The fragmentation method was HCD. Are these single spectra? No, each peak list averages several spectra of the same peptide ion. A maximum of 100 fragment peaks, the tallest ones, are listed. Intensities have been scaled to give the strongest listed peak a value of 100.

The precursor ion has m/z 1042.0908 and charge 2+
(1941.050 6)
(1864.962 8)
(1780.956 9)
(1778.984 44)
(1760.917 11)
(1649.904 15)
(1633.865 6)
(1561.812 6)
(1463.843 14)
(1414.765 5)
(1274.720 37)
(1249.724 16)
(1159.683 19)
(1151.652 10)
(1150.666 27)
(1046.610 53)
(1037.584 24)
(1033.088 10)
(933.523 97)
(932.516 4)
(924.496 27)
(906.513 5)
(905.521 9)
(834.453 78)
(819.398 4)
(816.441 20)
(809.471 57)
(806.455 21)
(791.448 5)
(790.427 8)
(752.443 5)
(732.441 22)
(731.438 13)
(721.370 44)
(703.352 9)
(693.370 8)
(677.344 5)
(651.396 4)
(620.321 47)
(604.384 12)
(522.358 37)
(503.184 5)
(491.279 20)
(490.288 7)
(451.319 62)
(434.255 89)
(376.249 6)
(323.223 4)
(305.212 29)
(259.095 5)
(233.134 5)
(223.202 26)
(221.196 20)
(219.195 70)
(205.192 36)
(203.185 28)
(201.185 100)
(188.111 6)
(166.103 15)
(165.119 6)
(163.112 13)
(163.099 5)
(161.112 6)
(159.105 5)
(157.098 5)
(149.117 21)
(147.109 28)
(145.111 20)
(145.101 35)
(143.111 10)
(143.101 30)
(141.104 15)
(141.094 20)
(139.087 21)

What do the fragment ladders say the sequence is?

With a charge of 2+, the precursor at m/z 1042.0908 amounts to 2082.167 Da as a neutral molecule.

In the y series, reading runs from the C-terminus and begins at water plus a proton (19.018):
y1 451.319: +432.301 = K(+304.21)
y2 522.358: +71.039 = A
y3 651.396: +129.038 = E
y4 752.443: +101.047 = T
y5 809.471: +57.028 = G
y6 924.496: +115.025 = D
y7 1037.584: +113.088 = L/I
y8 1150.666: +113.082 = L/I
y9 1249.724: +99.058 = V
y11 1463.843: +214.119 = possibly L/I + T (order not shown)
y ion 1649.904: +186.061 = possibly W, or A + D, or E + G (order not shown)
Gap from the last y ion to MH+: 433.27 = E with the terminal +304.21

b fragments, read from the N-terminus, starting with one proton (1.007):
b1 434.255: +433.248 = E with the terminal +304.21
b2 491.279: +57.024 = G
b3 620.321: +129.042 = E
b4 721.370: +101.049 = T
b5 834.453: +113.083 = L/I
b6 933.523: +99.070 = V
b7 1046.610: +113.087 = L/I
b8 1159.683: +113.073 = L/I
b9 1274.720: +115.037 = D
b ion 1561.812: +287.092 = a gap of unknown composition
Whole peptide (MH+, less water) minus the last b ion: 503.35 = possibly A + K(+304.21) (order not shown)

Sequence matched: [+304.2054]-EGETLVLLDGTEAK[+304.2054] (theoretical mass 2082.167 Da). These steps cannot tell L from I.

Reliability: 0.99
Fragment matches:
b6	933.523
b1	434.255
b5	834.453
y1	451.319
y5	809.471
b7	1046.610
b3	620.321
b4	721.370
b9	1274.720
y2	522.358
intact tag	305.212
y8	1150.666
y6	924.496
y7	1037.584
y11^2	732.441
a5	806.455
b2	491.279
b5-18	816.441
b8	1159.683
y9	1249.724
y13	1649.904
y11	1463.843
y8 isotope	1151.652
precursor-18^2	1033.088
b4-18	703.352
a6	905.521
a4	693.370
b12	1561.812
y4	752.443
y5-18	791.448
b11-18	1414.765
a6 isotope	906.513
y3	651.396